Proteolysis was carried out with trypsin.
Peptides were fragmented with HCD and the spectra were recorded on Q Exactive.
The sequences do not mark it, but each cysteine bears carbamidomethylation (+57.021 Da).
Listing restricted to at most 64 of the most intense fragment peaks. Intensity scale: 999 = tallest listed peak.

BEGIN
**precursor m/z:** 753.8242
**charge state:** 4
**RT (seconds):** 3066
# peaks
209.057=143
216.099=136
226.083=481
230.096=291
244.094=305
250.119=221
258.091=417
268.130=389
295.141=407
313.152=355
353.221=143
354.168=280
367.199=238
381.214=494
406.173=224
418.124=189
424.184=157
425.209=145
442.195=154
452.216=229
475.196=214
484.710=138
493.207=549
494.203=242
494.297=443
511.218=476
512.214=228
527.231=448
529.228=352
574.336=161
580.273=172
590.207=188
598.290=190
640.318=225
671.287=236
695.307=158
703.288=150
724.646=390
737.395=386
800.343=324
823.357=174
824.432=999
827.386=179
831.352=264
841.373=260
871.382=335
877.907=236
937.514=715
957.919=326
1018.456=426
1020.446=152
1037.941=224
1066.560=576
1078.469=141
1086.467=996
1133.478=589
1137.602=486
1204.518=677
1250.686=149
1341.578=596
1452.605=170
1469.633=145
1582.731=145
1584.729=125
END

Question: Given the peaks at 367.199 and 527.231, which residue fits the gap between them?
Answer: The difference is 160.032, which corresponds to cysteine (C) with carbamidomethylation, residue mass 160.031.

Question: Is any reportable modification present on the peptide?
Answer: No, none.

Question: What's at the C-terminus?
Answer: K, lysine.

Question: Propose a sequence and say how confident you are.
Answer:
1) ENPTSPSQPCCTALQHADFACLCGYK (confidence 99%)

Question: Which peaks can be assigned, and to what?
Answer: [(216.099, "a2"), (226.083, "b2-H2O"), (230.096, "internal-PC-CO"), (244.094, "b2"), (258.091, "internal-PC"), (313.152, "a3"), (367.199, "y3"), (418.124, "internal-PCC"), (424.184, "b4-H2O"), (442.195, "b4"), (511.218, "b5-H2O"), (527.231, "y4"), (529.228, "b5"), (590.207, "internal-PCCTA"), (598.290, "internal-PTSPSQ"), (640.318, "y5"), (671.287, "y11++"), (695.307, "b7-H2O"), (724.646, "y18+++"), (800.343, "y6"), (823.357, "b8-H2O"), (827.386, "y14++"), (841.373, "b8"), (871.382, "y7"), (877.907, "y15++"), (957.919, "y16++"), (1018.456, "y8"), (1037.941, "y17++"), (1086.467, "y18++"), (1133.478, "y9"), (1204.518, "y10"), (1341.578, "y11"), (1452.605, "y12-NH3"), (1469.633, "y12"), (1582.731, "y13")]

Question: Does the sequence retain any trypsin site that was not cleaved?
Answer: Zero.

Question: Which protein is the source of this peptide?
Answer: Putative lipid-transfer protein DIR1 (DIR1, Q8W453, Arabidopsis thaliana), residues 47 to 72 (shared; other genes: 2).

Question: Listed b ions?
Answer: b2, b4, b5 and b8.

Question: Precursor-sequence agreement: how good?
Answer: The calculated m/z comes out at 753.8240, for an error of +0.2 ppm.